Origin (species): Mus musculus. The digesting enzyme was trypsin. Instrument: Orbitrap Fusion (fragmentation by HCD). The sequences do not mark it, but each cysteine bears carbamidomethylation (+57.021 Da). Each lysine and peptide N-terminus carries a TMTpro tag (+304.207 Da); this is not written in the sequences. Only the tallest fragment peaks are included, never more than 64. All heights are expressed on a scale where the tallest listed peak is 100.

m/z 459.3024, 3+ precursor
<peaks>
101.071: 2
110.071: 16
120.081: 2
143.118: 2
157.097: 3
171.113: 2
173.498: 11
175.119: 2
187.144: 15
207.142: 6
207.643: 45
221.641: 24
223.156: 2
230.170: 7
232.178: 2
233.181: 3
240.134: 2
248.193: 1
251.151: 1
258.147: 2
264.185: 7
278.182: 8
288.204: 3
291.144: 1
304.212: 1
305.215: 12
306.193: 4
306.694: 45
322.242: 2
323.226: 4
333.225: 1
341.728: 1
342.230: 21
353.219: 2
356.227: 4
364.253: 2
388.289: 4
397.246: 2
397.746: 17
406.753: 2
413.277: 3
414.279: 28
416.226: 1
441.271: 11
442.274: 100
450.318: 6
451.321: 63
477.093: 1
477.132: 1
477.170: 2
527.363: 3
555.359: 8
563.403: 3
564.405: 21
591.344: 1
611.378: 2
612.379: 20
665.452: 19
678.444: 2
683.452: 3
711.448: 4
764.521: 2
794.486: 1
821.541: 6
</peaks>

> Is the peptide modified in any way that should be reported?
No reportable modification.

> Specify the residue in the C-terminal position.
Lysine, i.e. K.

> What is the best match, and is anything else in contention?
1. HIGVTIK | confident, 98%

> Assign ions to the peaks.
442.274 b1
451.321 y1
306.694 b3^2
414.279 a1
221.641 b1^2
564.405 y2
612.379 b3
665.452 y3
397.746 b5-18^2
110.071 immonium H
305.215 cleaved tag
278.182 b2^2
555.359 b2
821.541 y5
356.227 b4^2
711.448 b4
683.452 a4
527.363 a2
157.097 internal-GV
258.147 internal-GVT
240.134 internal-GVT-18
143.118 internal-IG-28
171.113 internal-IG
764.521 y4
406.753 b5^2
794.486 b5-18

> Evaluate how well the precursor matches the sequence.
The error is +0.7 ppm relative to the theoretical m/z of 459.3021.

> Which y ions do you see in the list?
y1, y2, y3, y4 and y5.

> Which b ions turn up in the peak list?
b1, b2, b3, b4 and b5.

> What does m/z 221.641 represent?
For m/z 221.641, the assignment is b1^2: the first residue (H), charge 2+.